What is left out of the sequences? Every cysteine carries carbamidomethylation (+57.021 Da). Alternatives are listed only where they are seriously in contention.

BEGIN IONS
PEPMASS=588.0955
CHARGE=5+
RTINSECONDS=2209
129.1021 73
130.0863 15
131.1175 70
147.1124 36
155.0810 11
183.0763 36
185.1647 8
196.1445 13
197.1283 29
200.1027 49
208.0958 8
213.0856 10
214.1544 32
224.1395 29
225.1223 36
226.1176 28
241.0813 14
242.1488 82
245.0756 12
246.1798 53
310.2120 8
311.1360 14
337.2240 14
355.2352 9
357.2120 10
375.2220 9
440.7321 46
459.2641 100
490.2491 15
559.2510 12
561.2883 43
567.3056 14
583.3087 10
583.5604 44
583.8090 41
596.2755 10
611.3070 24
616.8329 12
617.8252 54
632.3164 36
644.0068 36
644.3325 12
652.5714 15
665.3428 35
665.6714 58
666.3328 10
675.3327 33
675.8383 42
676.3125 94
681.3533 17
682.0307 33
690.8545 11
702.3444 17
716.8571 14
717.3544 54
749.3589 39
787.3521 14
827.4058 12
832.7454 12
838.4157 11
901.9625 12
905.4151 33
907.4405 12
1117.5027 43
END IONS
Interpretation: LQAQETVHEVALKDKEPDTQDADEVK
Est. probability: 0.90
Also possible: n/a
Molecular formula: C124H202N34O48; Mass error: +0.0 ppm; Bond coverage: 10 of 25; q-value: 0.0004; Species: Homo sapiens; Stretches of unproven order: L1-Q2, A3-Q4, E5-E16, P17-D18, T19-Q20
Explained peaks:
m/z 129.1021: y1-H2O
m/z 130.0863: y1-NH3
m/z 147.1124: y1
m/z 214.1544: a2
m/z 224.1395: b2-H2O
m/z 225.1223: b2-NH3
m/z 242.1488: b2
m/z 246.1798: y2
m/z 357.2120: y3-H2O
m/z 375.2220: y3
m/z 490.2491: y4
m/z 559.2510: y10++
m/z 561.2883: y5
m/z 676.3125: y6
m/z 787.3521: y7-NH3
m/z 832.7454: y22+++
m/z 901.9625: b16-NH3++
m/z 905.4151: y8
m/z 1117.5027: y10

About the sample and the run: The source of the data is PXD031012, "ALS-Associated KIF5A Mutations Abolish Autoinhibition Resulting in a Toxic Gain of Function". The sample was prepared from Homo sapiens. Digest: trypsin.